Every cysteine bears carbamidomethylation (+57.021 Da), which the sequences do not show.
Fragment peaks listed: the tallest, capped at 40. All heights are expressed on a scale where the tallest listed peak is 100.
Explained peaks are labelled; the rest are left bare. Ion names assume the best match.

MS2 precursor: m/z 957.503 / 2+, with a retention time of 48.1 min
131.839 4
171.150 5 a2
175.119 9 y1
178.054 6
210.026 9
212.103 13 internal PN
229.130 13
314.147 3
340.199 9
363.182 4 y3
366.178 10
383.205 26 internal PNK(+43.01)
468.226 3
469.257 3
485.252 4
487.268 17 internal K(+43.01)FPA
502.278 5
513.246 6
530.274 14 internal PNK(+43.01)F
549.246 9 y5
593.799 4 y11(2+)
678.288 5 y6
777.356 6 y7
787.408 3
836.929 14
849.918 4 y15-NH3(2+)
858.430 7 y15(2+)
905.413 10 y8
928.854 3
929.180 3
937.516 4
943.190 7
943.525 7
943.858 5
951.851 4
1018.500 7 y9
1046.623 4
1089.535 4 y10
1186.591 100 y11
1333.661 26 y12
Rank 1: VVPNK(+43.01)FPALQVEGEMGR
Match confidence: 45%
Close rivals: (+43.01)-VVPNKFPALQVEGEMGR (prob. 40%)
Protein match: Galactose-1-phosphate uridylyltransferase (galT, A0A0S4KP82)
Position in protein: 74-90
Protein's organism: Candidatus Nitrospira

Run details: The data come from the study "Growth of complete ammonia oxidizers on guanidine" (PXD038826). Material from Candidatus Nitrospira inopinata was analysed. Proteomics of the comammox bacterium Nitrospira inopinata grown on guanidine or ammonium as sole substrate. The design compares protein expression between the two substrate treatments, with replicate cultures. Protein cleavage by trypsin. MS instrument: Q Exactive HF | fragmentation: HCD.